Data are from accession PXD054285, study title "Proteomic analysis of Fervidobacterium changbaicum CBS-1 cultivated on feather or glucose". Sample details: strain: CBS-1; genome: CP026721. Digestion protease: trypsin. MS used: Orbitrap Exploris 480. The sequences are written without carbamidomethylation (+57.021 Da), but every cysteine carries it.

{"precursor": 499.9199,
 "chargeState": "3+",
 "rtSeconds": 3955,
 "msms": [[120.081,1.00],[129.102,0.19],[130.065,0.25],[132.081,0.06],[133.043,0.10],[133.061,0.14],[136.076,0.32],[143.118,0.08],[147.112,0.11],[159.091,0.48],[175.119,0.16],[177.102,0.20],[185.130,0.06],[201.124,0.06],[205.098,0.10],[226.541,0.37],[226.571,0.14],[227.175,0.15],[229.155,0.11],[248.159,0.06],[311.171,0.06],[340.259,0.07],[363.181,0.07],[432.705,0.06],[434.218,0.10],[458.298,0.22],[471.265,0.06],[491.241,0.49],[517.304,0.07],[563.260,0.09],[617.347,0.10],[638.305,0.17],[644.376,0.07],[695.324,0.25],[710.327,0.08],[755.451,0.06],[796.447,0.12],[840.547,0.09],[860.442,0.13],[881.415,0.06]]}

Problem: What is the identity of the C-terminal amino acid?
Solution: R, arginine.

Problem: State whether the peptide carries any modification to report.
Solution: Yes, this peptide carries oxidation on M1.

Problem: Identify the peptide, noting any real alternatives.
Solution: M(+15.99)RIVTWGFGAMGR
Est. probability: 0.99

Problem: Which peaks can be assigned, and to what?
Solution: 120.081 is imm. F; 491.241 is y5+; 159.091 is imm. W; 695.324 is y7+; 177.102 is internal-GF-CO; 638.305 is y6+; 175.119 is y1+; 860.442 is b7+; 796.447 is b7-CH4SO+; 617.347 is b5+; 205.098 is internal-GF; 434.218 is y4+; 363.181 is y3+; 201.124 is internal-VT; 881.415 is y8+

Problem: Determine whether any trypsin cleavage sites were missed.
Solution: Missed cleavage count: 1; located after R2.

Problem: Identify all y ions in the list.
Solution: y1, y3, y4, y5, y6, y7 and y8.

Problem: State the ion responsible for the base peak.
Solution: At m/z 120.081: imm. F, corresponding to the immonium ion of phenylalanine.